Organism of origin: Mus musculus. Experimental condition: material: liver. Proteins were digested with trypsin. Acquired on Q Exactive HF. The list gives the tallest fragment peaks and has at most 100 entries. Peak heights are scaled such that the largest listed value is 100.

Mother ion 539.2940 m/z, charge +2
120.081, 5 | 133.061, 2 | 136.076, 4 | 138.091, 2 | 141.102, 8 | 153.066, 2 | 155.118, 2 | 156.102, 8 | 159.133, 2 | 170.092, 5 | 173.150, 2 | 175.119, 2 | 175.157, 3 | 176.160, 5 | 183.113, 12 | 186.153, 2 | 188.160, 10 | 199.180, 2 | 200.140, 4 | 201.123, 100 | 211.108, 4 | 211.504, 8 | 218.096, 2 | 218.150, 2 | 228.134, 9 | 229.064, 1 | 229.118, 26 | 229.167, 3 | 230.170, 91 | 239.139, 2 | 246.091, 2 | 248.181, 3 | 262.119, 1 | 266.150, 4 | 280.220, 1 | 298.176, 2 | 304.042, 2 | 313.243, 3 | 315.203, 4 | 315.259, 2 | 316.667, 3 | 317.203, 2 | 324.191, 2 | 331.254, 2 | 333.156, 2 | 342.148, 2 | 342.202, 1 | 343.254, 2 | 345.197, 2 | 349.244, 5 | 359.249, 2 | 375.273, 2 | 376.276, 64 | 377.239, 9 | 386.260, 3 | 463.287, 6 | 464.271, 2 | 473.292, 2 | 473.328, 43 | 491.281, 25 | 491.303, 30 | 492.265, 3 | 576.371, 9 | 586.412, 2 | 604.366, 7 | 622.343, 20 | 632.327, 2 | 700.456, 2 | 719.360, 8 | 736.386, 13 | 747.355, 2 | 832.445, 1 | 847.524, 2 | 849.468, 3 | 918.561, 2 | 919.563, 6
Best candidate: DILNMDK(+229.16) (prob. 0.98)
Theoretical neutral mass: 1076.5739 Da | Intensity explained: 60% | Backbone bonds with an ion: 5 of 6 | Protein's organism: Mus musculus | Observed mass: 1076.573 Da
Annotated peaks:
200.140  internal LN-CO
201.123  a2
211.108  b2-H2O
218.096  internal NM-CO
228.134  internal LN
229.118  b2
230.170  tag ion
246.091  internal NM
324.191  b3-H2O
342.202  b3
359.249  y1-NH3
376.276  y1
473.292  y2-H2O
491.303  y2
622.343  y3
719.360  y4-NH3
736.386  y4
832.445  y5-NH3
849.468  y5